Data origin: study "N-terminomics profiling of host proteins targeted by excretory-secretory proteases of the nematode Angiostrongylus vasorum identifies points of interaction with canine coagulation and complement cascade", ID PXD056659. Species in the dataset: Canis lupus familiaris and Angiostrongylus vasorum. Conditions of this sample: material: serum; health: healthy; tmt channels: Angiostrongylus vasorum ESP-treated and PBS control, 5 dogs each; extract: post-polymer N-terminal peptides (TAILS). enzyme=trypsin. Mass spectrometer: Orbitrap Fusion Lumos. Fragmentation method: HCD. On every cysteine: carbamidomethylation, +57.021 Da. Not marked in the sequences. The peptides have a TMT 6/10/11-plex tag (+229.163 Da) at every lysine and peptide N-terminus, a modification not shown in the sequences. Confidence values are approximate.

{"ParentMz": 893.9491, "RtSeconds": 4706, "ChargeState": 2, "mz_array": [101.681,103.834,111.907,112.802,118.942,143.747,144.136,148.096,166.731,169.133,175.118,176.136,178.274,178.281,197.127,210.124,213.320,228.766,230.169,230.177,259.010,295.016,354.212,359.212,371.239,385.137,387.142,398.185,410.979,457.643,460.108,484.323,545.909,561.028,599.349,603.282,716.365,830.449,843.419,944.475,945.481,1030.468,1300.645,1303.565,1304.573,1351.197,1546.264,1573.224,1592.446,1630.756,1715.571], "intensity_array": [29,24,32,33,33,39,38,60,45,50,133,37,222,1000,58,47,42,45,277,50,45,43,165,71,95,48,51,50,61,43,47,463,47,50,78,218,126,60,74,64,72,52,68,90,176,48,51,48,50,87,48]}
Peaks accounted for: 175.118: y1 +R | 371.239: y3 +PV | 484.323: y4 +I | 599.349: y5 +D | 843.419: y7 +ED | 359.212: b1 +E | 603.282: b3 +ED | 716.365: b4 +L | 944.475: b6 +ID | 1303.565: b9 +EDD | 354.212: y3-NH3 | 230.169: cleaved tag | 945.481: b6 isotope
Proposed peptide: EEDLIDEDDIPVR (almost certain)
PTMs: only the fixed ones; Molecular formula: C73[13C]4H124N17[15N]O30; Theoretical neutral mass: 1785.8835 Da; Mass error: +0.1 ppm; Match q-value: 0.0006; Precursor neutral mass: 1785.884 Da; Residues whose order the peaks leave open: E2-D3, I5-D6, E7-D8, P11-V12